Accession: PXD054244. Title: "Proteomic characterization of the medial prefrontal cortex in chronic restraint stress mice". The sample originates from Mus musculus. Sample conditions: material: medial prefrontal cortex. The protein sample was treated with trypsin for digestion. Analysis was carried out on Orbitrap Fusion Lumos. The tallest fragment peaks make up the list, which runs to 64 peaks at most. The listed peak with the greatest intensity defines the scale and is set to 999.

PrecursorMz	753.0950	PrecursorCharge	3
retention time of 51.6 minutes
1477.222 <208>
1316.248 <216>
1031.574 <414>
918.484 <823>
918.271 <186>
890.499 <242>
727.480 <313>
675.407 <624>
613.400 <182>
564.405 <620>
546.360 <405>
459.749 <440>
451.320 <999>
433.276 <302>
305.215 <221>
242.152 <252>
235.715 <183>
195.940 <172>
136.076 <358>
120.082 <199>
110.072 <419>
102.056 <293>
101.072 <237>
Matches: {"[+304.2071]-QLENELQLEEYLK[+304.2071]": 0.99}
PTMs: a TMTpro tag on the N-terminus and a TMTpro tag on K13
Molecular formula: C89[13C]14H167N19[15N]4O32
Calculated monoisotopic mass: 2256.2499 Da
Error: +5.9 ppm
Explained intensity: 73%
Bonds covered: 8 of 12
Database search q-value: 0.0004
Residues whose order the peaks leave open: N4-E5, Q7-E10
Peak labels: 101.072 Q immonium; 102.056 E immonium; 136.076 Y immonium; 242.152 int. LQ; 305.215 intact tag; 433.276 b1; 451.320 y1; 546.360 b2; 564.405 y2; 675.407 b3; 727.480 y3; 890.499 a5; 918.484 b5; 1031.574 b6